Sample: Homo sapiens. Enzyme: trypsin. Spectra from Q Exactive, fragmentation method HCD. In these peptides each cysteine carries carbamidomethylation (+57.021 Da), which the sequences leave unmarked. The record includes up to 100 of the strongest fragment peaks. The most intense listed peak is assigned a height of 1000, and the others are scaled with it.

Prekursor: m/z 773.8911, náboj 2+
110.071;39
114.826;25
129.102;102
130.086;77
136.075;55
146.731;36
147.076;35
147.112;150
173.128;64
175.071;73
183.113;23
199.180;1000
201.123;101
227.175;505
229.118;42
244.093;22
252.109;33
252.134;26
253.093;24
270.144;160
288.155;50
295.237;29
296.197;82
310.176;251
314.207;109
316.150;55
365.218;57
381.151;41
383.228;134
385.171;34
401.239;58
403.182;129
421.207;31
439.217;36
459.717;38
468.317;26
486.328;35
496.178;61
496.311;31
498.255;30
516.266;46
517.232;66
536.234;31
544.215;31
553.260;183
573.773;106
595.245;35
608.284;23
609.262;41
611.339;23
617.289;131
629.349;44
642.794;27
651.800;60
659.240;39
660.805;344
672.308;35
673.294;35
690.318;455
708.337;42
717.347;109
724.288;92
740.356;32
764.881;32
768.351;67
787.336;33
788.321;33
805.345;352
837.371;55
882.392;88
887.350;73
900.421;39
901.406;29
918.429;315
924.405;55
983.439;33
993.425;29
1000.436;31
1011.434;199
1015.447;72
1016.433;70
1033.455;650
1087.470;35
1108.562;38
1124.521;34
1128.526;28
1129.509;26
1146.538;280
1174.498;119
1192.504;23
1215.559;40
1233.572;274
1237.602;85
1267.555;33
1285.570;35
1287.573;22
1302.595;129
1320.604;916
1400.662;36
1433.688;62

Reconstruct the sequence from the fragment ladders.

The neutral mass of the precursor (m/z 773.8911, 2+) is 1545.768 Da.

y-ion ladder, read starting at the C-terminus, from H2O plus a proton (19.018):
y1 147.112: +128.094 = K
y2 310.176: +163.064 = Y
y3 439.217: +129.041 = tentatively E
y4 553.260: +114.043 = N
y5 690.318: +137.058 = H
y6 805.345: +115.027 = D
y7 918.429: +113.084 = L/I
y8 1033.455: +115.026 = D
y9 1146.538: +113.083 = L/I
y10 1233.572: +87.034 = S
y11 1320.604: +87.032 = S
y12 1433.688: +113.084 = L/I
From the final y ion to the full peptide (MH+): 113.09 = L/I

b fragments, read from the N-terminus, starting with one proton (1.007):
b2 227.175: +226.168 = tentatively L/I + L/I
b3 314.207: +87.032 = S
b4 401.239: +87.032 = S
b6 629.349: +228.110 = maybe D + L/I, or E + V, or M + P; order not shown
b(n) 1108.562: +479.213 = a gap, not read here
b(n) 1237.602: +129.040 = tentatively E
b(n) 1400.662: +163.060 = Y
The whole peptide (MH+ - H2O) lies 128.10 above the last b ion, matching K

Putting the steps together: LLSSLDLDHN[129.040 Da]YK. This is not a full sequence. Each L may be isoleucine.

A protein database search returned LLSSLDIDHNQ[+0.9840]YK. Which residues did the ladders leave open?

Q[+0.9840] accounts for the 129.040 gap (calc. 129.043).
Its calculated mass is 1545.767 Da, and the precursor gives 1545.768.

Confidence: 99%
Explained peaks:
* 110.071 = H immonium
* 129.102 = y1-H2O
* 130.086 = y1-NH3
* 136.075 = Y immonium
* 147.076 = int SS-CO
* 147.112 = y1
* 173.128 = int LS-CO
* 175.071 = int SS
* 183.113 = int LS-H2O
* 199.180 = a2
* 201.123 = int LS
* 227.175 = b2
* 229.118 = int LD
* 244.093 = int NQ[+0.9840]
* 252.109 = int HN
* 253.093 = int DH
* 270.144 = int LSS-H2O
* 288.155 = int LSS
* 296.197 = b3-H2O
* 310.176 = y2
* 314.207 = b3
* 316.150 = int SLD
* 381.151 = int HNQ[+0.9840]
* 383.228 = b4-H2O
* 401.239 = b4
* 403.182 = int SSLD
* 421.207 = y3-H2O
* 439.217 = y3
* 459.717 = y7^2
* 496.178 = int DHNQ[+0.9840]
* 496.311 = b5-H2O
* 517.232 = y8^2
* 536.234 = y4-NH3
* 544.215 = int HNQ[+0.9840]Y
* 553.260 = y4
* 573.773 = y9^2
* 608.284 = y10-H2O^2
* 611.339 = b6-H2O
* 617.289 = y10^2
* 629.349 = b6
* 651.800 = y11-H2O^2
* 660.805 = y11^2
* 673.294 = y5-NH3
* 690.318 = y5
* 708.337 = y12-H2O^2
* 717.347 = y12^2
* 764.881 = precursor-H2O^2
* 787.336 = y6-H2O
* 788.321 = y6-NH3
* 805.345 = y6
* 900.421 = y7-H2O
* 901.406 = y7-NH3
* 918.429 = y7
* 1015.447 = y8-H2O
* 1016.433 = y8-NH3
* 1033.455 = y8
* 1108.562 = b10
* 1128.526 = y9-H2O
* 1129.509 = y9-NH3
* 1146.538 = y9
* 1215.559 = y10-H2O
* 1233.572 = y10
* 1237.602 = b11
* 1302.595 = y11-H2O
* 1320.604 = y11
* 1400.662 = b12
* 1433.688 = y12